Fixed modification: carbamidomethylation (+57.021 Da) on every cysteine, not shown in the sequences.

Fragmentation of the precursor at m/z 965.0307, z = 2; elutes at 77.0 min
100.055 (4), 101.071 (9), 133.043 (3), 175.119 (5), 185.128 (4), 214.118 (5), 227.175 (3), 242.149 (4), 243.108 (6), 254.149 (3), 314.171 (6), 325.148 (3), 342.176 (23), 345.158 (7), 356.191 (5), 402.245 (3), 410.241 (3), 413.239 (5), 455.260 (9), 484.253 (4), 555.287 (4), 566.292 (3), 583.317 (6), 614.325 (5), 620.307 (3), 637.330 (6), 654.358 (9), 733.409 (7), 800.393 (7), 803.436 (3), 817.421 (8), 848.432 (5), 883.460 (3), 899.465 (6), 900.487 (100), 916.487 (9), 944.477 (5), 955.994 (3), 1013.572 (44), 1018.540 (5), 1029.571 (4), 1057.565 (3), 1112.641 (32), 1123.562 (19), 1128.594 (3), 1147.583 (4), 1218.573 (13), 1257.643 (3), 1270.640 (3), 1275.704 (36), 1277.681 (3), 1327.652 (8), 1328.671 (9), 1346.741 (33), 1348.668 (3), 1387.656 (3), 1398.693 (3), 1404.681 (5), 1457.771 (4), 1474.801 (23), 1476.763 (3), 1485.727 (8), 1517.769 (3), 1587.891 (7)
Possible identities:
* VNQLQAYVIPTSQNVVR	0.99
PTMs: none
Intensity explained: 70%
Peaks accounted for: 900.487 y8; 1013.572 y9; 1275.704 y11; 1346.741 y12; 1112.641 y10; 1474.801 y13; 342.176 b3; 654.358 b6; 101.071 immonium Q; 916.487 b8; 455.260 b4; 817.421 b7; 800.393 b7-NH3; 1587.891 y14; 243.108 int. NQ; 899.465 b8-NH3; 637.330 b6-NH3; 583.317 b5; 214.118 b2; 356.191 int. NQL; 175.119 y1; 242.149 int. QL; 1029.571 b9; 484.253 int. NQLQ; 1457.771 y13-NH3; 566.292 b5-NH3; 325.148 b3-NH3; 803.436 y7; 883.460 y8-NH3
Probably mixed in: LAEVIQEEGIDPTSTSLK/2 at m/z 965.49, with 185.128 b2; 314.171 b3; 413.239 b4; 733.409 y7; 848.432 y8; 1018.540 y10; 1147.583 y11; 1404.681 y13; 1517.769 y14

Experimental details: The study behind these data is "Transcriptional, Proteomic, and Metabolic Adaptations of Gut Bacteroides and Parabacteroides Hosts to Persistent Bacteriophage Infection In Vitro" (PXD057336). The study asks how gut Bacteroides and Parabacteroides hosts adapt to persistent phage infection (crAss-like and other phages), allowing phage and host to coexist. Four phage-host pairs were serially co-cultured with phage, or without phage as controls, for 5 days in FAB medium, with 4 biological replicates each. Cell pellets and culture supernatants were collected at mid-log phase on day 5 for proteomics. Protein digestion was performed with trypsin. Acquisition details: instrument Orbitrap Exploris 480, fragmentation HCD.